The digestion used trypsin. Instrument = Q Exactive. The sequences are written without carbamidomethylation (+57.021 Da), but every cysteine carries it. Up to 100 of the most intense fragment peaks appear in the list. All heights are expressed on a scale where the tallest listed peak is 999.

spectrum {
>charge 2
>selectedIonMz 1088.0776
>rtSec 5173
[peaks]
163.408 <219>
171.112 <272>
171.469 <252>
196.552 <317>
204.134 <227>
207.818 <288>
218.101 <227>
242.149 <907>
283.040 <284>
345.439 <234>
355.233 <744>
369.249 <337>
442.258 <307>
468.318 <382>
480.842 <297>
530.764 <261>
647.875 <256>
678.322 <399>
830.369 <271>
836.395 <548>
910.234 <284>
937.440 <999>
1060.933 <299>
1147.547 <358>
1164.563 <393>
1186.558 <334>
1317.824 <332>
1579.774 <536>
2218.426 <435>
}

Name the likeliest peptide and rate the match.
AVALLQSQSIQVTGTTCNVGK
Confidence in the match: firm

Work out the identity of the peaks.
937.440 [y9], 242.149 [b3], 355.233 [b4], 836.395 [y8], 1579.774 [y15], 678.322 [y6], 1164.563 [y11], 468.318 [b5], 1147.547 [y11-NH3], 171.112 [b2], 204.134 [y2]